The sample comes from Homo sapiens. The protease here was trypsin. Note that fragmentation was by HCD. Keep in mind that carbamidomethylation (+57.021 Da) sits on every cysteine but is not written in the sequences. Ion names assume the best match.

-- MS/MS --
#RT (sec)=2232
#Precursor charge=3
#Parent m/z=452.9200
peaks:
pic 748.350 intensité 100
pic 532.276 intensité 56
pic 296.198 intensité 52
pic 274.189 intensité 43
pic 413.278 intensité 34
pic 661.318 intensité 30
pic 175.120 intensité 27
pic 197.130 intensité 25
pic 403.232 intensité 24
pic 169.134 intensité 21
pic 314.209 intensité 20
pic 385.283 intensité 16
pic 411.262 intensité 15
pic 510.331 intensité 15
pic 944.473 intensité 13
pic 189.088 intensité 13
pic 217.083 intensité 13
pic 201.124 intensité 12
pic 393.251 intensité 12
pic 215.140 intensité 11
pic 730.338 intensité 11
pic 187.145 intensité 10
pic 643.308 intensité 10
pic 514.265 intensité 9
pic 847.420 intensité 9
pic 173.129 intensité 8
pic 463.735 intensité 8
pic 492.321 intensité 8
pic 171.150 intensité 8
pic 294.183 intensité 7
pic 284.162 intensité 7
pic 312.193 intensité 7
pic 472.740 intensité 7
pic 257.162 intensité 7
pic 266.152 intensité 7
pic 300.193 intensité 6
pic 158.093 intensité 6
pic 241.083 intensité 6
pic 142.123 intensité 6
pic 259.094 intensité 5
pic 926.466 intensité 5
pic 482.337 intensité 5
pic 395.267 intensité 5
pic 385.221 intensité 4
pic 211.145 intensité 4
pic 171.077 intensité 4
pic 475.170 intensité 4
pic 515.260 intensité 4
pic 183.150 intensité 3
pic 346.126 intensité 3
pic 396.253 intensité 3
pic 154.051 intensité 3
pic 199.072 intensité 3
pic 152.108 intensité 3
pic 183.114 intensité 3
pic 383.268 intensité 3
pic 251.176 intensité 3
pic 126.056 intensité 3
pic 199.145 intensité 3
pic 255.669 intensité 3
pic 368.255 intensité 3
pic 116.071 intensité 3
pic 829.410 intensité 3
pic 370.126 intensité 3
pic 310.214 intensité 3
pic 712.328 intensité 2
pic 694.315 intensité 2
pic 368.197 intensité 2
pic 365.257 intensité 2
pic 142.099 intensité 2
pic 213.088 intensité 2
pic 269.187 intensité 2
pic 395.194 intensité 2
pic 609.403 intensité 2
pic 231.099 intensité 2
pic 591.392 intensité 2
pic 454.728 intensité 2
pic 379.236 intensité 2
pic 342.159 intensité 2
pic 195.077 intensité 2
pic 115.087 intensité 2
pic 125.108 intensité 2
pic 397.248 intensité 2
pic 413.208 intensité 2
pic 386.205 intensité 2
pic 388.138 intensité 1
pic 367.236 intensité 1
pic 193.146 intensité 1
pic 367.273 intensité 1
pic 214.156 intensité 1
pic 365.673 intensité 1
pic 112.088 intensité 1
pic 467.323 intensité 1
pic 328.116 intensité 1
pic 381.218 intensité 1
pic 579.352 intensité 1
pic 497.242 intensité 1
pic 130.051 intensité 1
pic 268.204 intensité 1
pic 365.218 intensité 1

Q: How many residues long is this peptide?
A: Peptide length = 12 residues.

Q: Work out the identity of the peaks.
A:
ion	m/z
imm R-NH3	112.088
y1-NH3	158.093
int(VV-CO)	171.150
int(TV-CO)	173.129
y1	175.120
int(TV-H2O)	183.114
a2	187.145
int(SE-CO)	189.088
b2-H2O	197.130
int(SE-H2O)	199.072
int(VV)	199.145
int(TV)	201.124
b2	215.140
int(SE)	217.083
int(EE-CO)	231.099
int(EE-H2O)	241.083
y2-NH3	257.162
int(EE)	259.094
int(PVS-H2O)	266.152
y2	274.189
int(PVS)	284.162
b3-H2O	296.198
int(TVV)	300.193
b3	314.209
int(SEE-H2O)	328.116
int(SEE)	346.126
y6-H2O++	365.673
int(EEE-H2O)	370.126
y3-H2O	385.221
a4	385.283
y3-NH3	386.205
int(EEE)	388.138
b4-H2O	395.267
int(TVVP)	397.248
y3	403.232
int(PVSE)	413.208
b4	413.278
y8-H2O++	463.735
y8++	472.740
int(SEEE)	475.170
a5	482.337
b5-H2O	492.321
b5	510.331
y4-H2O	514.265
y4	532.276
b6-H2O	591.392
b6	609.403
y5-H2O	643.308
y5	661.318
y6-H2O	730.338
y6	748.350
y7-H2O	829.410
y7	847.420
y8-H2O	926.466
y8	944.473

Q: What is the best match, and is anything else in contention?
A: LTVVPVSEEEVR (confident)

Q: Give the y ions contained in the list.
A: y1, y2, y3, y4, y5, y6, y7 and y8.

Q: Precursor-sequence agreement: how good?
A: Theoretical m/z = 452.9172, thus error = +6.3 ppm.

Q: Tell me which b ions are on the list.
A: b2, b3, b4, b5 and b6.